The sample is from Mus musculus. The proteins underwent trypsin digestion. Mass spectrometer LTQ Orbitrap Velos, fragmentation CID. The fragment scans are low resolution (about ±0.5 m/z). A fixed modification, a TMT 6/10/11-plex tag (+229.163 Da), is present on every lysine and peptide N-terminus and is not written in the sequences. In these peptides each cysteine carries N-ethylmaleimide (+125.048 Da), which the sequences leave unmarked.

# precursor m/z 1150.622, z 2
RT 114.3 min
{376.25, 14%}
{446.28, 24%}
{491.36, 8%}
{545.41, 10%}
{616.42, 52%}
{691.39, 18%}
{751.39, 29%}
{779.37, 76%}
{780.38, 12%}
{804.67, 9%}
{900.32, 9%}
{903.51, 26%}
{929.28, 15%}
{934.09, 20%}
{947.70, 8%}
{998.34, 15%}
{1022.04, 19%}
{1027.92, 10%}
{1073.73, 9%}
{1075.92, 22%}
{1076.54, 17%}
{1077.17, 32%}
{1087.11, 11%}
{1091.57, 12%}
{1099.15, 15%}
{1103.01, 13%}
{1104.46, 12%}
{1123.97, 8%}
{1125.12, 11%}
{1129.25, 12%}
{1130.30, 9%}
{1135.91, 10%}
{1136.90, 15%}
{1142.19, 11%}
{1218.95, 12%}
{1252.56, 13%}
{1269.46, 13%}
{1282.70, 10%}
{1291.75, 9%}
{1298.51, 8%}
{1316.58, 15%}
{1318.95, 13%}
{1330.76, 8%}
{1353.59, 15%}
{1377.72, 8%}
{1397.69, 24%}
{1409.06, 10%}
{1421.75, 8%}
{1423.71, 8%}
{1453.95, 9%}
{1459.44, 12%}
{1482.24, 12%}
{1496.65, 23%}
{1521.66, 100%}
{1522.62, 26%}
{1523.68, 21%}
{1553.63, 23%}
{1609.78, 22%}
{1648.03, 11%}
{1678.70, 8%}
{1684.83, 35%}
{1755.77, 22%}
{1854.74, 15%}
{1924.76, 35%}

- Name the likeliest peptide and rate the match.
  1) TDVAYPAGFMDVISIDK, 99%

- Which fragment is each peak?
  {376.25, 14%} y1
{446.28, 24%} b2
{491.36, 8%} y2
{545.41, 10%} b3
{616.42, 52%} b4
{691.39, 18%} y4
{751.39, 29%} a5
{779.37, 76%} b5
{780.38, 12%} b5+i
{804.67, 9%} y5
{900.32, 9%} ?
{903.51, 26%} y6
{929.28, 15%} b7-18
{934.09, 20%} ?
{947.70, 8%} b7
{998.34, 15%} ?
{1022.04, 19%} ?
{1027.92, 10%} ?
{1073.73, 9%} ?
{1075.92, 22%} ?
{1076.54, 17%} ?
{1077.17, 32%} ?
{1087.11, 11%} ?
{1091.57, 12%} ?
{1099.15, 15%} ?
{1103.01, 13%} ?
{1104.46, 12%} ?
{1123.97, 8%} ?
{1125.12, 11%} ?
{1129.25, 12%} ?
{1130.30, 9%} ?
{1135.91, 10%} ?
{1136.90, 15%} ?
{1142.19, 11%} ?
{1218.95, 12%} ?
{1252.56, 13%} ?
{1269.46, 13%} ?
{1282.70, 10%} b10
{1291.75, 9%} ?
{1298.51, 8%} ?
{1316.58, 15%} ?
{1318.95, 13%} ?
{1330.76, 8%} ?
{1353.59, 15%} y10
{1377.72, 8%} ?
{1397.69, 24%} b11
{1409.06, 10%} ?
{1421.75, 8%} ?
{1423.71, 8%} ?
{1453.95, 9%} ?
{1459.44, 12%} ?
{1482.24, 12%} ?
{1496.65, 23%} b12
{1521.66, 100%} y12
{1522.62, 26%} y12+i
{1523.68, 21%} ?
{1553.63, 23%} ?
{1609.78, 22%} b13
{1648.03, 11%} ?
{1678.70, 8%} b14-18
{1684.83, 35%} y13
{1755.77, 22%} y14
{1854.74, 15%} y15
{1924.76, 35%} b16